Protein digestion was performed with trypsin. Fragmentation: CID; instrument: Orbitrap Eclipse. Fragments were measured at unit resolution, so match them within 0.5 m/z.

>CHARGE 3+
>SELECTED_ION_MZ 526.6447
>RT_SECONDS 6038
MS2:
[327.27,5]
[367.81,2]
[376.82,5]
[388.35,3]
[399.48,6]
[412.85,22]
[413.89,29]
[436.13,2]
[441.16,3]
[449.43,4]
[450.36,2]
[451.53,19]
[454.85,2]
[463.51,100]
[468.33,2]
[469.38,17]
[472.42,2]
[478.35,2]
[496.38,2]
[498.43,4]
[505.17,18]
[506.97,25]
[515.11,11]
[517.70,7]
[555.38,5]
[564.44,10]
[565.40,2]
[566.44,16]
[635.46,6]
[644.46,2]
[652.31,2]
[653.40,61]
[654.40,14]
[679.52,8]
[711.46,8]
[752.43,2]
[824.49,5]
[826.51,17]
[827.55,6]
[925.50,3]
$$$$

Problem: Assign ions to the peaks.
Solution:
451.53	y1 +K(tmtpro)
566.44	y2 +D
653.40	y3 +S
327.27	y3^2
752.43	y4 +V
376.82	y4^2
679.52	b3 +(tmtpro)-FIN
826.51	b4 +F
413.89	b4^2
925.50	b5 +V
463.51	b5^2
506.97	b6^2 +S
635.46	y3-H2O
654.40	y3 isotope
827.55	b4 isotope

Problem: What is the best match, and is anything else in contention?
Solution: (tmtpro)-FINFVSDK(tmtpro)
Conf.: 99%

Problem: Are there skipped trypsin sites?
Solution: Zero.

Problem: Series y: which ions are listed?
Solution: y1, y2, y3 and y4.

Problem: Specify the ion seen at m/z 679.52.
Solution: mz=679.52; ion=b3; description=the first 3 residues (FIN), charge 1+

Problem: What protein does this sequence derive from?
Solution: Thioredoxin-related transmembrane protein 1 (Tmx1, Q8VBT0), residues 123 to 130.